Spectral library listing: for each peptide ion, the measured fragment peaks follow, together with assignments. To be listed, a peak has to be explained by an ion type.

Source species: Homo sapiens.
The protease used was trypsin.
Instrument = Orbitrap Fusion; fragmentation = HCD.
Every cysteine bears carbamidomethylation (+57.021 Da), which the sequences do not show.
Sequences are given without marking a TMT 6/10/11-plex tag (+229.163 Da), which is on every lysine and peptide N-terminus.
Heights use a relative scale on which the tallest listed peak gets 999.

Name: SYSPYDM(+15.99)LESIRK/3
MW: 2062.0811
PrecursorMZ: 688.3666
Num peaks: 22
136.075 130 immonium Y
230.169 780 intact tag
289.207 116 a1
317.201 189 b1
366.748 167 y4(2+)
376.149 148 int(PYD)
376.275 392 y1
452.268 101 a2
480.262 111 b2
487.809 81 y6(2+)
515.350 119 y2-NH3
529.331 468 y7-CH4SO(2+)
539.297 97 a3
549.283 58 b3-H2O
561.330 112 y7(2+)
567.296 367 b3
628.431 58 y3-NH3
667.034 999 parent-CH4SO(3+)
715.470 162 y4-NH3
844.514 117 y5-NH3
942.438 356 b6
1025.470 98 b7-CH4SO
P(correct): 99%

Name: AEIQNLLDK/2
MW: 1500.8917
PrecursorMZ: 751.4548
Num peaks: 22
230.170 999 intact tag
273.214 79 a1
301.206 108 b1
376.275 513 y1
402.255 66 a2
430.248 283 b2
515.336 67 a3
543.331 104 b3
604.382 98 y3
643.394 36 a4
671.392 112 b4
717.468 41 y4
742.946 31 parent-NH3(2+)
785.432 154 b5
831.514 86 y5
870.519 59 a6
898.522 121 b6
959.567 51 y6
1011.590 42 b7
1072.661 61 y7
1126.631 108 b8
1201.706 30 y8
P(correct): 99%

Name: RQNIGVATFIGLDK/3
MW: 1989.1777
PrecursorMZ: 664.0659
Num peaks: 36
120.080 599 immonium F
143.118 59 int(IG-CO)
171.113 41 int(IG)
230.170 497 intact tag
314.690 60 b3(2+)
376.275 672 y1
391.229 42 b5-NH3(2+)
399.742 285 b5(2+)
449.276 292 b6(2+)
484.794 371 b7(2+)
491.301 340 y2
526.313 321 b8-H2O(2+)
535.319 517 b8(2+)
599.846 84 b9-H2O(2+)
604.386 175 y3
608.853 220 b9(2+)
611.343 61 b3-NH3
661.407 999 y4
693.904 52 b11(2+)
724.427 41 b4-NH3
774.492 309 y5
781.448 104 b5-NH3
798.480 105 b5
869.551 77 a6
880.518 49 b6-NH3
897.540 75 b6
921.556 115 y6
940.589 96 a7
968.579 98 b7
1022.614 55 y7
1041.637 107 a8
1051.625 91 b8-H2O
1069.632 143 b8
1093.633 35 y8
1188.705 213 a9
1216.689 112 b9
P(correct): 99%